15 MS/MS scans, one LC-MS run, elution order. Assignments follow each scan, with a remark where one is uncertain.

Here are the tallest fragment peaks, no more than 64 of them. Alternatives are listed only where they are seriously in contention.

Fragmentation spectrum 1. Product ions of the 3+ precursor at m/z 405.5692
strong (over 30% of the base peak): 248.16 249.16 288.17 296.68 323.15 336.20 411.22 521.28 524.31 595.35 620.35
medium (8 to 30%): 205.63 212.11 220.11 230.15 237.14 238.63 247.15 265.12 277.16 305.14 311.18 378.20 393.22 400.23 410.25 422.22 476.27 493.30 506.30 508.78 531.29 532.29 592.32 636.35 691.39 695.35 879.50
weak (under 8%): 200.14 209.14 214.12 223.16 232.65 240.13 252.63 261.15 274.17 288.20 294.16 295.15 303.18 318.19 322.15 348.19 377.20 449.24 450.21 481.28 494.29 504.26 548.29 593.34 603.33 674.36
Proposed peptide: VVHGQVALYTK, firm, 99%
Assignments:
  248.16 y2
  411.22 y3
  524.31 y4
  595.35 y5
  879.50 y8
  508.78 y9(2+)
  336.20 b3
  521.28 b5
  261.15 b5(2+)
  620.35 b6
  691.39 b7
  230.15 y2-H2O
  506.30 y4-H2O
  318.19 b3-H2O
  504.26 b5-NH3
  252.63 b5-NH3(2+)
  603.33 b6-NH3
  674.36 b7-NH3
  249.16 internal LY-CO
  265.12 internal YT
  277.16 internal LY
  294.16 internal VHG
  323.15 internal HGQ
  348.19 internal ALY
  378.20 internal LYT
  422.22 internal VHGQ
  449.24 internal ALYT

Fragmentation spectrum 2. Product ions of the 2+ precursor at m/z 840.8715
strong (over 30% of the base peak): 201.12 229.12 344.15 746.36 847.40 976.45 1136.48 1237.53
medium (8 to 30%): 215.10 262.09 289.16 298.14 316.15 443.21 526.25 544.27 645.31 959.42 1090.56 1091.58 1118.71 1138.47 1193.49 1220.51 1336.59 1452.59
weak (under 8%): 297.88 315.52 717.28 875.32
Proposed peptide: DIDVTC[+57.0215]ETTNQNNR isolated at M+1, firm, 99%
Assignments:
  289.16 y2
  645.31 y5
  746.36 y6
  847.40 y7
  976.45 y8
  1136.48 y9
  1237.53 y10
  1336.59 y11
  229.12 b2
  344.15 b3
  443.21 b4
  544.27 b5
  959.42 y8-NH3
  1220.51 y10-NH3
  526.25 b5-H2O
  201.12 a2
  316.15 a3
  215.10 internal DV
  262.09 internal TC[+57.0215]

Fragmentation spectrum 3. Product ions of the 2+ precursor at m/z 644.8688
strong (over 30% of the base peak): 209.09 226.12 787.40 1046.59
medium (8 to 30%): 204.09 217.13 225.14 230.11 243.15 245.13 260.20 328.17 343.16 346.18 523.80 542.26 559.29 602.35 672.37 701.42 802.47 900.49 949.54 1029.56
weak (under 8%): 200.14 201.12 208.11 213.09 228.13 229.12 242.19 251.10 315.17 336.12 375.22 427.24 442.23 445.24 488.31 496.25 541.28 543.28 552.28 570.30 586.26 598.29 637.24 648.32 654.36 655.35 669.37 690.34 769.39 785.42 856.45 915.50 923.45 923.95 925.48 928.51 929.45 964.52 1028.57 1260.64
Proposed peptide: NKPFTVNIDIK, firm, 99%
Assignments:
  260.20 y2
  375.22 y3
  488.31 y4
  602.35 y5
  701.42 y6
  802.47 y7
  949.54 y8
  1046.59 y9
  523.80 y9(2+)
  243.15 b2
  242.19 y2-H2O
  1028.57 y9-H2O
  225.14 b2-H2O
  226.12 b2-NH3
  570.30 b5-H2O
  669.37 b6-H2O
  200.14 internal NI-CO
  201.12 internal TV
  217.13 internal PF-CO
  228.13 internal NI
  229.12 internal ID
  245.13 internal PF
  315.17 internal TVN
  328.17 internal PFT-H2O
  343.16 internal NID
  346.18 internal PFT
  445.24 internal PFTV
  559.29 internal PFTVN
  672.37 internal PFTVNI

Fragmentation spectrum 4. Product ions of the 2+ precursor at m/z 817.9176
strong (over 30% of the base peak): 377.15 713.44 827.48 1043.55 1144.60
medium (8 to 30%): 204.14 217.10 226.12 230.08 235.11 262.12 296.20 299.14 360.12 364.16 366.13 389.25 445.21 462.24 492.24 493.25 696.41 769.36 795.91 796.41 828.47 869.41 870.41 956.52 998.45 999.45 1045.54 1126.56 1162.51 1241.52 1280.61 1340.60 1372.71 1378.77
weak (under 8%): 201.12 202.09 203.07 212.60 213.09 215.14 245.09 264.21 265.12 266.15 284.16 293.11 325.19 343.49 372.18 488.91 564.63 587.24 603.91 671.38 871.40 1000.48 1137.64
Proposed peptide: FNDITSENPQVTLR isolated at M+1, firm, 99%
Assignments:
  389.25 y3
  713.44 y6
  827.48 y7
  956.52 y8
  1043.55 y9
  1144.60 y10
  1372.71 y12
  262.12 b2
  377.15 b3
  696.41 y6-NH3
  245.09 b2-NH3
  360.12 b3-NH3
  201.12 internal VT
  215.14 internal IT
  226.12 internal PQ
  230.08 internal ND
  325.19 internal PQV

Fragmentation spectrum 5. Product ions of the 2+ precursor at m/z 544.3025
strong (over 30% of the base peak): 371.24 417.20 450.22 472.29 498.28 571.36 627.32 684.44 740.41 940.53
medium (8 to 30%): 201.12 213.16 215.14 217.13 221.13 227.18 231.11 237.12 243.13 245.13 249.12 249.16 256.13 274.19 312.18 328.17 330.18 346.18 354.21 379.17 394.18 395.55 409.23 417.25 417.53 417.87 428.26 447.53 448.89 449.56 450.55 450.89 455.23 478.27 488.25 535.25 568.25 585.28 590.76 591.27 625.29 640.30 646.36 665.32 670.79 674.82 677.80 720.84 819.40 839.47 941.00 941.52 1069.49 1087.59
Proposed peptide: FTVLESVHR, firm, 99%
Assignments:
  312.18 y2
  498.28 y4
  627.32 y5
  740.41 y6
  839.47 y7
  940.53 y8
  249.12 b2
  231.11 b2-H2O
  330.18 b3-H2O
  221.13 a2
  1087.59 precursor

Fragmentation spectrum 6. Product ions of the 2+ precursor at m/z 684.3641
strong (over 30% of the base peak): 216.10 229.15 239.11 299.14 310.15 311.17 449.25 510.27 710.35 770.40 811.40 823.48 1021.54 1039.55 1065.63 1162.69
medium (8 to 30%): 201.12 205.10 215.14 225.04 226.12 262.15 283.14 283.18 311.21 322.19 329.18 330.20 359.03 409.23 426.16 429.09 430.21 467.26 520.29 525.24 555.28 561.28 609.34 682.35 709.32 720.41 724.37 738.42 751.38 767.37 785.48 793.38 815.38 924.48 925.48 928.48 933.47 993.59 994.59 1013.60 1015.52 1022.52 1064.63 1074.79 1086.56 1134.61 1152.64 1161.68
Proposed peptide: NTISDVSIAHTPL, firm, 99%
Assignments:
  229.15 y2
  330.20 y3
  467.26 y4
  738.42 y7
  1039.55 y10
  1152.64 y11
  216.10 b2
  329.18 b3
  449.25 y4-H2O
  520.29 y5-H2O
  720.41 y7-H2O
  1021.54 y10-H2O
  1134.61 y11-H2O
  311.17 b3-H2O
  310.15 internal AHT
  322.19 internal IAH

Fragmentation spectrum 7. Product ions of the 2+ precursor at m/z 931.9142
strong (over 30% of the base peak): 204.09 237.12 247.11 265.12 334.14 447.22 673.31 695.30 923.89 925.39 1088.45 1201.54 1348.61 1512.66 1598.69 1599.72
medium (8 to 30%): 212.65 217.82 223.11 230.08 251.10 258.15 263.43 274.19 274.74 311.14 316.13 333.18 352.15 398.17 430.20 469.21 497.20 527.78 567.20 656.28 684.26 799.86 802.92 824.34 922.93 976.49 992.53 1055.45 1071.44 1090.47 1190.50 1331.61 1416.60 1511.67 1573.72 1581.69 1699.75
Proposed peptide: YTSYFLYTEPENGEK with a sodium ion in place of a proton (+21.982 Da) (unlocalised), good, 90%
Assignments:
  333.18 y3
  447.22 y4
  673.31 y6
  824.34 y7
  925.39 y8
  1088.45 y9
  1201.54 y10
  1348.61 y11
  1511.67 y12
  799.86 y13(2+)
  1699.75 y14
  265.12 b2
  352.15 b3
  1190.50 b9
  1416.60 b11
  258.15 y2-H2O
  430.20 y4-NH3
  1581.69 y13-NH3
  247.11 b2-H2O
  334.14 b3-H2O
  497.20 b4-H2O
  237.12 a2
  223.11 internal SY-CO
  251.10 internal SY
  311.14 internal YF
  398.17 internal SYF
  1512.66 y12+i

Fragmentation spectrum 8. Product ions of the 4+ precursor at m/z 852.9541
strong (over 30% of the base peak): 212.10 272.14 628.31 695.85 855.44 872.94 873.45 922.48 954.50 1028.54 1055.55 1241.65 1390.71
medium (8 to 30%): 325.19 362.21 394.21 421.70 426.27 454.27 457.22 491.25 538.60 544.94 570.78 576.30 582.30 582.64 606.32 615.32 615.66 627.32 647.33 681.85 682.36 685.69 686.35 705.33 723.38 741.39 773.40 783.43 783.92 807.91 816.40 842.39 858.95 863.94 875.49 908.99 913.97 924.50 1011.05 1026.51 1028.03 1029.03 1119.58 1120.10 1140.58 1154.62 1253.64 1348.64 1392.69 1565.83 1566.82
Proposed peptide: RN[+0.9840]GVYNHAINLHPGSLVPNLSVTVNIHESQK, good, 95%
Assignments:
  362.21 y3
  491.25 y4
  628.31 y5
  741.39 y6
  855.44 y7
  954.50 y8
  1055.55 y9
  1154.62 y10
  1241.65 y11
  1565.83 y14
  783.43 y14(2+)
  272.14 b2
  705.33 b6
  842.39 b7
  421.70 b7(2+)
  457.22 b8(2+)
  1026.51 b9
  570.78 b10(2+)
  1253.64 b11
  627.32 b11(2+)
  1390.71 b12
  695.85 b12(2+)
  816.40 b15(2+)
  872.94 b16(2+)
  582.30 b16(3+)
  922.48 b17(2+)
  615.32 b17(3+)
  1028.03 b19(2+)
  685.69 b19(3+)
  723.38 b20(3+)
  924.50 y17-NH3(2+)
  863.94 b16-H2O(2+)
  913.97 b17-NH3(2+)
  1119.58 b21-NH3(2+)
  212.10 internal PN
  325.19 internal PNL
  454.27 internal PGSLV
  615.66 b17(3+)+i
  873.45 b16(2+)+i
  1028.54 b19(2+)+i

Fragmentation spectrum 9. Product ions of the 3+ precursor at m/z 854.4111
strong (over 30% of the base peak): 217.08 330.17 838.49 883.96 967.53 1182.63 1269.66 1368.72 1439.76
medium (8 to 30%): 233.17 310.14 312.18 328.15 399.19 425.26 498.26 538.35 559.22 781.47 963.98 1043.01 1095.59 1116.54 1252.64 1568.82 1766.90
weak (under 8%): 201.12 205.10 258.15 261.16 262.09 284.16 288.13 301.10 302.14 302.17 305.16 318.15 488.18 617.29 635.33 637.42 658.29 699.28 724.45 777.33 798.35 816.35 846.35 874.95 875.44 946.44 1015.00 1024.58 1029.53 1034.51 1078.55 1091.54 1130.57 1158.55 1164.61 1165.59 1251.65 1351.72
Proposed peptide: TDIFGTC[+57.0215]PTEAVSSQEGGSVLLHR, good, 90%
Assignments:
  312.18 y2
  425.26 y3
  538.35 y4
  637.42 y5
  724.45 y6
  781.47 y7
  838.49 y8
  967.53 y9
  1095.59 y10
  1182.63 y11
  1269.66 y12
  635.33 y12(2+)
  1368.72 y13
  1439.76 y14
  1568.82 y15
  1766.90 y17
  883.96 y17(2+)
  963.98 y18(2+)
  1043.01 y20(2+)
  1116.54 y21(2+)
  217.08 b2
  330.17 b3
  261.16 y4-NH3(2+)
  1164.61 y11-H2O
  1165.59 y11-NH3
  1251.65 y12-H2O
  1252.64 y12-NH3
  874.95 y17-H2O(2+)
  875.44 y17-NH3(2+)
  617.29 b6-H2O
  777.33 b7-H2O
  302.17 a3
  205.10 internal FG
  258.15 internal AVS
  262.09 internal TC[+57.0215]
  302.14 internal TEA
  310.14 internal PTE-H2O
  328.15 internal PTE
  399.19 internal PTEA
  488.18 internal C[+57.0215]PTE
  498.26 internal PTEAV

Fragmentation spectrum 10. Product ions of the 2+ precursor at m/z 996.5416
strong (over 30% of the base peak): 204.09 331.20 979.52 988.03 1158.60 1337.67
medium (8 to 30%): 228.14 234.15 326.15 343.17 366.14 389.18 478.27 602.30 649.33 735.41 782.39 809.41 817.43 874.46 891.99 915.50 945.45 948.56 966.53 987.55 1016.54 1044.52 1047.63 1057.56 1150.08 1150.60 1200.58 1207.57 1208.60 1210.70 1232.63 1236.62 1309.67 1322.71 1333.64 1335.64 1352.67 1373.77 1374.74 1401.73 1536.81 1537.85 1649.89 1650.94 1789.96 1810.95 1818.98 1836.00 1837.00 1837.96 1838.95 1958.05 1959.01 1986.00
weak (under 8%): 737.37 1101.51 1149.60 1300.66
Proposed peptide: RGEIYYYVYQK[+57.0215]ILAR, fair, 70% or something else, speculative, 30%
Assignments:
  948.56 y7
  1047.63 y8
  1210.70 y9
  1373.77 y10
  1536.81 y11
  1649.89 y12
  1836.00 y14
  343.17 b3
  782.39 b6
  945.45 b7
  1044.52 b8
  1207.57 b9
  1335.64 b10
  817.43 b12(2+)
  1818.98 y14-NH3
  326.15 b3-NH3
  602.30 b5-NH3
  988.03 precursor-NH3(2+)
  1837.00 y14+i

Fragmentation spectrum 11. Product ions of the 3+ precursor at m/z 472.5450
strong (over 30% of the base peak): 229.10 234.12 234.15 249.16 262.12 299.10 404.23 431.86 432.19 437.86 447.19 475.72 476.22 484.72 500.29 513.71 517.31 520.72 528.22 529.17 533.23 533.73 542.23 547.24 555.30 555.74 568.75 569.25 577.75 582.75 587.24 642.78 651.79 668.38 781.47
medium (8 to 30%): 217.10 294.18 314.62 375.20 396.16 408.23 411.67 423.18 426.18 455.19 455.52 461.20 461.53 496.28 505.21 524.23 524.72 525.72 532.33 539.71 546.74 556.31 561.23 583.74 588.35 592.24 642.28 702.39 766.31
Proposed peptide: unknown

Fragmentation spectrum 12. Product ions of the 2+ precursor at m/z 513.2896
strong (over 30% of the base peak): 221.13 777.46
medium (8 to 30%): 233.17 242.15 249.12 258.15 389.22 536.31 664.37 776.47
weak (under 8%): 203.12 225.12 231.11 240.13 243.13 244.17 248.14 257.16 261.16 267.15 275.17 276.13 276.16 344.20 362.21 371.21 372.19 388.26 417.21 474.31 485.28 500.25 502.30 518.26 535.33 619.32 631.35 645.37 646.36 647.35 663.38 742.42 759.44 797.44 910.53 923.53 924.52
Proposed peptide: TFLQ[+0.9840]FLQK, tentative, 60% or TFLQFLQK isolated at M+1, speculative, 35%
Either deamidation, or the instrument picked a heavier isotope.
Assignments under the best match:
  275.17 y2
  388.26 y3
  535.33 y4
  664.37 y5
  777.46 y6
  924.52 y7
  249.12 b2
  362.21 b3
  257.16 y2-H2O
  258.15 y2-NH3
  647.35 y5-NH3
  231.11 b2-H2O
  344.20 b3-H2O
  221.13 a2
  233.17 internal FL-CO
  242.15 internal LQ
  243.13 internal LQ[+0.9840]
  261.16 internal FL
  389.22 internal FLQ
  518.26 internal Q[+0.9840]FLQ

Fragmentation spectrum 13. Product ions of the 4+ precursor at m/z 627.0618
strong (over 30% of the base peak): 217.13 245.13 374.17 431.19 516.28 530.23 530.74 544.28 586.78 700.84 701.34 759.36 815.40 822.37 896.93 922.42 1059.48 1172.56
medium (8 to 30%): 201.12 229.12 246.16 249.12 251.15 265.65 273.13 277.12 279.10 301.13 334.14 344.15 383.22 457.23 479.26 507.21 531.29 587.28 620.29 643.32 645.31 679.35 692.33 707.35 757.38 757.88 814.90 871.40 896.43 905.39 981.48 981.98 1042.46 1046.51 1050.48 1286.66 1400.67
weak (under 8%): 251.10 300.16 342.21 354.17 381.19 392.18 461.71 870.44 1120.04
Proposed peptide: AVPFEGLYDLDIIHYNDFHAR, firm, 99%
Assignments:
  246.16 y2
  383.22 y3
  265.65 y4(2+)
  645.31 y5
  759.36 y6
  922.42 y7
  461.71 y7(2+)
  1059.48 y8
  1172.56 y9
  586.78 y9(2+)
  643.32 y10(2+)
  1400.67 y11
  700.84 y11(2+)
  757.38 y12(2+)
  814.90 y13(2+)
  896.43 y14(2+)
  981.48 y16(2+)
  544.28 b5
  905.39 y7-NH3
  1042.46 y8-NH3
  692.33 y11-NH3(2+)
  516.28 a5
  201.12 internal DL-CO
  217.13 internal PF-CO
  229.12 internal DL
  245.13 internal PF
  249.12 internal FE-CO
  251.10 internal YD-CO
  251.15 internal IH
  273.13 internal HY-CO
  277.12 internal FE
  279.10 internal YD
  300.16 internal EGL
  301.13 internal HY
  334.14 internal FEG
  342.21 internal LDI
  344.15 internal DLD
  374.17 internal PFE
  392.18 internal LYD
  431.19 internal PFEG
  457.23 internal DLDI
  479.26 internal DIIH
  507.21 internal YDLD
  701.34 y11(2+)+i
  757.88 y12(2+)+i
  815.40 y13(2+)+i
  896.93 y14(2+)+i
  981.98 y16(2+)+i

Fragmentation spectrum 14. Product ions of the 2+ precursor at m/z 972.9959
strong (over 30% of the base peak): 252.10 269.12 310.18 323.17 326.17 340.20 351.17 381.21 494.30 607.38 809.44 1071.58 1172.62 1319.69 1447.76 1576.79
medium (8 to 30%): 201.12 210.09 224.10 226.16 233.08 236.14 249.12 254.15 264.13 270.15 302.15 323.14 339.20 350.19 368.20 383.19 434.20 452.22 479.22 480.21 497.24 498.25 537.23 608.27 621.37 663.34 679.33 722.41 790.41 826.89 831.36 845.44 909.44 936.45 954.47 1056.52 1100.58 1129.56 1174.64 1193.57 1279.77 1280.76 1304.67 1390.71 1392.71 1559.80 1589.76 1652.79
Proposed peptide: NGPVEGAFTVYSDLLAYK isolated at M+1, firm, 99%
Assignments:
  310.18 y2
  381.21 y3
  494.30 y4
  607.38 y5
  722.41 y6
  809.44 y7
  1071.58 y9
  1172.62 y10
  1319.69 y11
  1390.71 y12
  1447.76 y13
  1576.79 y14
  269.12 b3
  368.20 b4
  497.24 b5
  252.10 b3-NH3
  350.19 b4-H2O
  351.17 b4-NH3
  479.22 b5-H2O
  480.21 b5-NH3
  537.23 b6-NH3
  608.27 b7-NH3
  954.47 b10-H2O
  340.20 a4
  201.12 internal TV
  249.12 internal FT
  254.15 internal GPV
  326.17 internal PVE
  383.19 internal GPVE

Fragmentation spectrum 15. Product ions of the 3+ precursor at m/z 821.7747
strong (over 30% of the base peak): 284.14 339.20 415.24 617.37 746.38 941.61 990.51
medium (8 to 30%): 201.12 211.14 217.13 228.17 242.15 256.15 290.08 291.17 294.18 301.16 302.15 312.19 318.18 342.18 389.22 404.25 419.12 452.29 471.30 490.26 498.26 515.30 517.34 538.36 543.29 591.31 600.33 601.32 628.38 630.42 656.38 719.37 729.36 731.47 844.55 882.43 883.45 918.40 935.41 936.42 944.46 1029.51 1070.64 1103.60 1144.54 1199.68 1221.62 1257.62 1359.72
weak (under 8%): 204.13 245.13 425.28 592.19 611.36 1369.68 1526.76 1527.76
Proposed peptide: KFNNIEPFLC[+57.0215]EEPLTILLSGK isolated at M+1, firm, 99%
Assignments:
  204.13 y2
  291.17 y3
  404.25 y4
  517.34 y5
  630.42 y6
  731.47 y7
  844.55 y8
  941.61 y9
  471.30 y9(2+)
  1070.64 y10
  1199.68 y11
  1359.72 y12
  746.38 b6
  990.51 b8
  1103.60 b9
  729.36 b6-NH3
  543.29 b9-H2O(2+)
  294.18 internal PLT-H2O
  312.19 internal PLT
  342.18 internal NNI
  419.12 internal C[+57.0215]EE
  425.28 internal PLTI
  538.36 internal PLTIL

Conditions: The origin of the sample is Galleria mellonella. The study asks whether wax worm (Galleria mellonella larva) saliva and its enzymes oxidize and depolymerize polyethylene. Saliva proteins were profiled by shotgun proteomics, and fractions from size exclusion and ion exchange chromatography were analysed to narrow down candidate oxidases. Sample conditions: material: saliva; time: larva; medium: beeswax. Enzyme: trypsin. Data were collected on Q Exactive HF.